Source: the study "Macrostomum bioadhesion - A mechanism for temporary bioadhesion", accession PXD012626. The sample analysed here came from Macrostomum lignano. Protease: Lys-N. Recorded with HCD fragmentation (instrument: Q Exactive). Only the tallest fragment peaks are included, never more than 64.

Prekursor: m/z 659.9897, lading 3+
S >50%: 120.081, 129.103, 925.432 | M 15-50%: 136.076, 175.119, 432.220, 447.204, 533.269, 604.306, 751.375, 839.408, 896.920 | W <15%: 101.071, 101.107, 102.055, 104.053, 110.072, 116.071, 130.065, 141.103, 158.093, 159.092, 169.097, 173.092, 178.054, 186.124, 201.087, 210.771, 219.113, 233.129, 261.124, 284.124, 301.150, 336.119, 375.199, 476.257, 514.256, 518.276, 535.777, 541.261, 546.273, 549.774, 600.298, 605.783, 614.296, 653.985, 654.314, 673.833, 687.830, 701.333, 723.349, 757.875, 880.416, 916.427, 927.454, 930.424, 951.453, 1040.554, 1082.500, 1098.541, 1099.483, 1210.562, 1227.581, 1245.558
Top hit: KGDYLRYMAEFATGAER (0.99)
PTMs: none; Formula: C87H132N24O27S; Calculated mass: 1976.9414 Da; Share of listed intensity explained: 76%; Cleavages seen: 15 of 16; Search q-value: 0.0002; Precursor neutral mass: 1976.947 Da; Stretches of unproven order: A15-E16
Peaks accounted for:
y1: 175.119
y3: 375.199
y4: 432.220
y5: 533.269
y6: 604.306
y7: 751.375
y8: 880.416
y9: 951.453
y10: 1082.500
y11: 1245.558
y12 2+: 701.333
y13 2+: 757.875
y14 2+: 839.408
y15 2+: 896.920
y16 2+: 925.432
b2: 186.124
b3: 301.150
b8 2+: 514.256
b9: 1098.541
b9 2+: 549.774
b10: 1227.581
b10 2+: 614.296
b11 2+: 687.830
b12 2+: 723.349
y1-NH3: 158.093
y16-H2O 2+: 916.427
b2-NH3: 169.097
b3-NH3: 284.124
b9-NH3 2+: 541.261
b10-NH3: 1210.562
b10-NH3 2+: 605.783
a1: 101.107
parent-H2O 3+: 653.985
parent-NH3 3+: 654.314
int(AT): 173.092
int(AE): 201.087
int(FA): 219.113
int(GDY): 336.119
imm E: 102.055
imm M: 104.053
imm F: 120.081
imm Y: 136.076